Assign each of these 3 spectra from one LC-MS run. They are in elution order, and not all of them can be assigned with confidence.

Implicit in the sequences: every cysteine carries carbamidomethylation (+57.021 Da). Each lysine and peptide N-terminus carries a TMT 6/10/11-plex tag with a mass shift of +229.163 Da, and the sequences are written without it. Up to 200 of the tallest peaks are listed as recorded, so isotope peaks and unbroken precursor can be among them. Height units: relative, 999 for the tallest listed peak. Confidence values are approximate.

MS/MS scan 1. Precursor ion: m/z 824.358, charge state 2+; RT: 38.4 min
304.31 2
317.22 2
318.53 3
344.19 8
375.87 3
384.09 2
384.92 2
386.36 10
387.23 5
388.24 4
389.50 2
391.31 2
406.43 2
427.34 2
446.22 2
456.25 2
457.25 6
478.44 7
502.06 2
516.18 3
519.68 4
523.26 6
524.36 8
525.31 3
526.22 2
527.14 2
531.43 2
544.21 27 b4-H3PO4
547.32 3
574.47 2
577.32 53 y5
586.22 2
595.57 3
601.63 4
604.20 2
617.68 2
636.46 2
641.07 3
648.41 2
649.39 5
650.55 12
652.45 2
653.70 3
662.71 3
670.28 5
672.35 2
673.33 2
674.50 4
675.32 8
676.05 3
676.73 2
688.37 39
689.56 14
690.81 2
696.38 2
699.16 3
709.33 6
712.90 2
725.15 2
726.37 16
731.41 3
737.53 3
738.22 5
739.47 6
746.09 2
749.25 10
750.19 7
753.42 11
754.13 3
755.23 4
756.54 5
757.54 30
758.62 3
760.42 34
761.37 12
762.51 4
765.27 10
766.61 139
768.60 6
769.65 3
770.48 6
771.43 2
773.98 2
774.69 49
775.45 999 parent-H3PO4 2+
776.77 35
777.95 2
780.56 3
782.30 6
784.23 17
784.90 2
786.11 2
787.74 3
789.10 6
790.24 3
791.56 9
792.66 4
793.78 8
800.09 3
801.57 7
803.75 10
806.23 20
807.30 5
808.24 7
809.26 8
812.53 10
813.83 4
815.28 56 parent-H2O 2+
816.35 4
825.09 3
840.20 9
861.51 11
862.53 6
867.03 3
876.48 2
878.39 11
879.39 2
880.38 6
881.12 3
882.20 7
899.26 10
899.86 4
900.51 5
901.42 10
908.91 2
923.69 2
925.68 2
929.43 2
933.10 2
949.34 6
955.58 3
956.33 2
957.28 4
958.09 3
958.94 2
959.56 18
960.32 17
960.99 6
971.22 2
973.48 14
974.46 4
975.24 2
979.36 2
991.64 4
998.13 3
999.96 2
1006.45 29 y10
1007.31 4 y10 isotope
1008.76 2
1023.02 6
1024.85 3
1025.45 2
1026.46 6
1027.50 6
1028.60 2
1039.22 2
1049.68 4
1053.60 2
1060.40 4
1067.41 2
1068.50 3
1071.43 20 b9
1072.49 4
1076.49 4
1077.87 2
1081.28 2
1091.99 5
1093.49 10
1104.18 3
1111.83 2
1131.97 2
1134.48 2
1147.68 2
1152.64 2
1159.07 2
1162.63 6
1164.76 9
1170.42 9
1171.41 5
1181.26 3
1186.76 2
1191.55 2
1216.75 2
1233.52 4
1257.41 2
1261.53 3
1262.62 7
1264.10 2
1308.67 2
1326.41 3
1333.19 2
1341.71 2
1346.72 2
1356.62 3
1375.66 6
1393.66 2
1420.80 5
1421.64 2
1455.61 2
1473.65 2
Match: S(+79.97)ASSGAEGDVSSER
Posterior probability: 0.45
Other contenders: SAS(+79.97)SGAEGDVSSER, probability 0.40; SASS(+79.97)GAEGDVSSER, probability 0.05
Positional isomers that this scan does not fully resolve.

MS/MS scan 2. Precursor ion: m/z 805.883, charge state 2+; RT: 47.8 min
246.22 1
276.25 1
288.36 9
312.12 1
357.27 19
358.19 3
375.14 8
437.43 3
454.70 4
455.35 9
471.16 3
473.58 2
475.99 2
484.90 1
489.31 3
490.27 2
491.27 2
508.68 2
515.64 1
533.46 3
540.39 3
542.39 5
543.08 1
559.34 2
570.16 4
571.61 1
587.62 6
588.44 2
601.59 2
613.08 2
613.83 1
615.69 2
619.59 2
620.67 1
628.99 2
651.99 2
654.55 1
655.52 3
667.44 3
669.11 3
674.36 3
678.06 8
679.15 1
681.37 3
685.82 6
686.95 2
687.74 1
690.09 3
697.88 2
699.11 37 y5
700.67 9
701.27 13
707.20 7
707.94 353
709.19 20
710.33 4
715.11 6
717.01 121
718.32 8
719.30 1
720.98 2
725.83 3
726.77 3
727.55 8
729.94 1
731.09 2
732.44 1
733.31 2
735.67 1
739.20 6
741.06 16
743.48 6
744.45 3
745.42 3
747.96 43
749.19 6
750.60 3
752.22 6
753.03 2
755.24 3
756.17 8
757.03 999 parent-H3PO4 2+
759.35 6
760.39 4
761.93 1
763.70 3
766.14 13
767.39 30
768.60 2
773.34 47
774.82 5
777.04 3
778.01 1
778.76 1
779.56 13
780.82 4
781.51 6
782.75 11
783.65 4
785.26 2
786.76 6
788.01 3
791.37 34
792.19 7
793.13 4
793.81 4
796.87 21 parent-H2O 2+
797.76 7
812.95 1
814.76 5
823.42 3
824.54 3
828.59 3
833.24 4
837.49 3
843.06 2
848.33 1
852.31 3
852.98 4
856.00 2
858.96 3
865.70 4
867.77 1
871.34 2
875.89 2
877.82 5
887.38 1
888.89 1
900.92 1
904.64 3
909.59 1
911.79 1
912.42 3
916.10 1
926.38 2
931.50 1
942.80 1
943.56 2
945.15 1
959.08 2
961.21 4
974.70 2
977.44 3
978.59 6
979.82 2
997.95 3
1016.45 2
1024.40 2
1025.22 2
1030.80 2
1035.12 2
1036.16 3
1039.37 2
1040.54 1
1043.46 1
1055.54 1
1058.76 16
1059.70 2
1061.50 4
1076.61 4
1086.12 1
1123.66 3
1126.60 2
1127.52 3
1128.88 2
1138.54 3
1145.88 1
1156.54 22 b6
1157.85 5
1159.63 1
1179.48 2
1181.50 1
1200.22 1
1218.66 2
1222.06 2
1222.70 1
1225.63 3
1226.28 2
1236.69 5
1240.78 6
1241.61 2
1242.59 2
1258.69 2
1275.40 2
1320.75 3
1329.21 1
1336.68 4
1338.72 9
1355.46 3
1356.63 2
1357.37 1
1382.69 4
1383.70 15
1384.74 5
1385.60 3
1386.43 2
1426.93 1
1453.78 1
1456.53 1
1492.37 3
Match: KS(+79.97)ASEDS(+79.97)IR
Posterior probability: 0.55
Other contenders: KSAS(+79.97)EDS(+79.97)IR, probability 0.35
Positional isomers that this scan does not fully resolve.

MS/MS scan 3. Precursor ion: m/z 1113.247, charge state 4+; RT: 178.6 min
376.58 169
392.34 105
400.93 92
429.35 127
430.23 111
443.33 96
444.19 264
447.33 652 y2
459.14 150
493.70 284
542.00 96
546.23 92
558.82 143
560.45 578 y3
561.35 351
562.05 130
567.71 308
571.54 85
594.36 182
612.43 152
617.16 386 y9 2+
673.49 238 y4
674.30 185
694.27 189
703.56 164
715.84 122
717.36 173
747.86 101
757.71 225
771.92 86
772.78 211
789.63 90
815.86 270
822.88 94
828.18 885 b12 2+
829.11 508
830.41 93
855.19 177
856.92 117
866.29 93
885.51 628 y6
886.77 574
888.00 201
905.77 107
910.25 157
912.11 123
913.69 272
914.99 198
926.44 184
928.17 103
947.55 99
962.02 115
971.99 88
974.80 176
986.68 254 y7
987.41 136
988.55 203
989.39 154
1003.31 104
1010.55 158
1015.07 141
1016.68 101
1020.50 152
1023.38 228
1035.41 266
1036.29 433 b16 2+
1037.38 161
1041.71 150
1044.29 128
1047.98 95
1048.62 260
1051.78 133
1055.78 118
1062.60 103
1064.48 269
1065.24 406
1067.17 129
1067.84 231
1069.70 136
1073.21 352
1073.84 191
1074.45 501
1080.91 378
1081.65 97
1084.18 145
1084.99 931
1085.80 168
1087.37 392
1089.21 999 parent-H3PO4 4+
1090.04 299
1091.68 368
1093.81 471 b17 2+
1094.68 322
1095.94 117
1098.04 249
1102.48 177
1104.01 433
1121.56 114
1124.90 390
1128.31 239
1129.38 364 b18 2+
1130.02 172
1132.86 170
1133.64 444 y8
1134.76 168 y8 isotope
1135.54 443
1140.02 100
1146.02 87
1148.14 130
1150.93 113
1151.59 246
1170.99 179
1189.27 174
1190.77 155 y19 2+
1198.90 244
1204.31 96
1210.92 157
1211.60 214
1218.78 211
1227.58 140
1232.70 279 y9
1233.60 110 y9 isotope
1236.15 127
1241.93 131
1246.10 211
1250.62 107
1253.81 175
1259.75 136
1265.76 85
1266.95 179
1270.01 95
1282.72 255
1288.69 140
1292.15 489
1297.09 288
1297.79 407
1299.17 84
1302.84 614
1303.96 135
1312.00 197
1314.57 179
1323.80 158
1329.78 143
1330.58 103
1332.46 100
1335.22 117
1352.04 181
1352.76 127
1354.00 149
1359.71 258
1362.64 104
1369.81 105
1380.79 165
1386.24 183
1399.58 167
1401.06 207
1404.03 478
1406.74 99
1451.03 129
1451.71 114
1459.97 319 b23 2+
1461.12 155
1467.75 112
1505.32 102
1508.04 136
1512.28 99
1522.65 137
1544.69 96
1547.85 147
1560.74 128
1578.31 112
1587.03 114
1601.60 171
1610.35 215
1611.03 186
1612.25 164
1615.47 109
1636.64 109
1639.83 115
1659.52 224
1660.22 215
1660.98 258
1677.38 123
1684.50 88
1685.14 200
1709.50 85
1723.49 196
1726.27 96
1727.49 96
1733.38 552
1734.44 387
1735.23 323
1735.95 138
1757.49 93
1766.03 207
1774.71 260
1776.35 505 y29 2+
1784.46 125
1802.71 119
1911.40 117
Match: IDEPNTPYHNMIGDDEDAYSDS(+79.97)EGNEVM(+15.99)TPDILAK
Posterior probability: 0.40
Other contenders: IDEPNTPYHNMIGDDEDAYS(+79.97)DSEGNEVM(+15.99)TPDILAK, probability 0.20; IDEPNTPYHNMIGDDEDAY(+79.97)SDSEGNEVM(+15.99)TPDILAK, probability 0.20; IDEPNT(+79.97)PYHNMIGDDEDAYSDSEGNEVM(+15.99)TPDILAK, probability 0.10
Positional isomers that this scan does not fully resolve.

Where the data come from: The sample is from Mus musculus. Cleaved with trypsin. Instrument: Orbitrap Fusion, CID. Fragments were measured at unit resolution, so match them within 0.5 m/z.